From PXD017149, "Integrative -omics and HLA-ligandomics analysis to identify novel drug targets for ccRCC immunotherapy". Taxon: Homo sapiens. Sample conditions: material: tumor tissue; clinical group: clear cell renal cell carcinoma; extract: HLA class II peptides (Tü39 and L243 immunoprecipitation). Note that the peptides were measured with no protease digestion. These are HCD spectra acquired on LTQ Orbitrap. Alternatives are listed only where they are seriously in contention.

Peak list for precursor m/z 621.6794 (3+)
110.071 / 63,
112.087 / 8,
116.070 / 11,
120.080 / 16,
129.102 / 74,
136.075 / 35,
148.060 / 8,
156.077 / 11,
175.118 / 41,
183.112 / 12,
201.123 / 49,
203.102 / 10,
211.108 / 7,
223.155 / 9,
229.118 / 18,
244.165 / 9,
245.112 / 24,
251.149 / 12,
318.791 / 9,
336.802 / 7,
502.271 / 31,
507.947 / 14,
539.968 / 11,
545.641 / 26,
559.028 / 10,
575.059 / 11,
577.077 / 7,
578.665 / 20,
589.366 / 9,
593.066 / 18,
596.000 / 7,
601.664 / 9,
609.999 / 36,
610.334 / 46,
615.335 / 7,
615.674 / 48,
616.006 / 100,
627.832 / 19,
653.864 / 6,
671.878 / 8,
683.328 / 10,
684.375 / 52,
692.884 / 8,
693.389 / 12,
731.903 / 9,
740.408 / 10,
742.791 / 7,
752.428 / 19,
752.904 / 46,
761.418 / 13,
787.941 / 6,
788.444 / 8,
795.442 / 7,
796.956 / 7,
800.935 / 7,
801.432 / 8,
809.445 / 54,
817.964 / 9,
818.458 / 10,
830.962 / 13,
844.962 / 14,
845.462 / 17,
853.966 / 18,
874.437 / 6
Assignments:
175.118  y_1 +R
683.328  y_5
692.884  y_10²⁺
761.418  y_11²⁺ +H
507.947  y_11³⁺
817.964  y_12²⁺ +L
545.641  y_12³⁺
578.665  y_13³⁺ +V
229.118  b_2 +EV
809.445  b_12²⁺
844.962  b_13²⁺ +A
627.832  y_9-NH3²⁺
684.375  y_10-NH3²⁺
752.904  y_11-NH3²⁺
211.108  b_2-H2O
731.903  b_11-H2O²⁺
800.935  b_12-NH3²⁺
201.123  a_2
615.674  precursor-H2O³⁺
616.006  precursor-NH3³⁺
223.155  int. LH-CO
251.149  int. LH
110.071  Imm-H
112.087  Imm-R-NH3
136.075  Imm-Y
693.389  y_10²⁺ 13C
801.432  b_12-NH3²⁺ 13C
845.462  b_13²⁺ 13C
Ranking:
1) EVLHLLRYRNWHAR (probable, 90%)
Modifications: none
Monoisotopic mass: 1862.0176 Da
Mass error: -0.7 ppm
Cleavages seen: 7 of 13
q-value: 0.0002
Protein: Calsyntenin-1 (CLSTN1, O94985)
Protein positions: 770-783
Species: Homo sapiens
Neutral mass: 1862.016 Da
Residues the ladder does not order: L5-R9, N10-H12